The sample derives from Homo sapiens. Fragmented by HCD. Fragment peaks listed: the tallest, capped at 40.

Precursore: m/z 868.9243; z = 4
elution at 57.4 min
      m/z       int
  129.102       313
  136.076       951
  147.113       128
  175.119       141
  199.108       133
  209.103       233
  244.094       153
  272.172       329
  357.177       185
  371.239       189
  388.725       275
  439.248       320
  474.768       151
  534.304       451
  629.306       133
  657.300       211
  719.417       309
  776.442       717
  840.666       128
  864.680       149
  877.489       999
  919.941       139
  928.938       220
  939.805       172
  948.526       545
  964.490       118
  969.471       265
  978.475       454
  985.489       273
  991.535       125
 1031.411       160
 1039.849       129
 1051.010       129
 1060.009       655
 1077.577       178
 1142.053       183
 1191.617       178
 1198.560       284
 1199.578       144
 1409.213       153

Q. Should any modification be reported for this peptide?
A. Modifications to report: none.

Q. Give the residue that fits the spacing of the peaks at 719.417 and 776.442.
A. Gap 57.025: glycine (G), residue mass 57.021.

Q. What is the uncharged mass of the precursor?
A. In daltons, 3471.668, from (m/z − 1.00728) × 4.

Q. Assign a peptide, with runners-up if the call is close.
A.
1. PTGTYHGDSDLQLDRISVYYNEATGGKYVPR | almost certain, 99%

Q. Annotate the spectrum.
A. 136.076 (imm. Y); 175.119 (y1+); 199.108 (b2+); 244.094 (NE internal); 272.172 (y2+); 357.177 (b4+); 371.239 (y3+); 388.725 (y7++); 439.248 (y8++); 474.768 (y9++); 534.304 (y4+); 629.306 (a6+); 657.300 (b6+); 719.417 (y6+); 776.442 (y7+); 877.489 (y8+); 919.941 (b17-H2O++); 928.938 (b17++); 948.526 (y9+); 969.471 (b18-H2O++); 978.475 (b18++); 1031.411 (b10+); 1051.010 (b19-H2O++); 1060.009 (b19++); 1077.577 (y10+); 1191.617 (y11+); 1198.560 (b21++)

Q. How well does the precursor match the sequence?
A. Theoretical m/z 868.9247; mass error -0.4 ppm.

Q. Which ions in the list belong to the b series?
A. b2, b4, b6, b10, b17, b18, b19 and b21.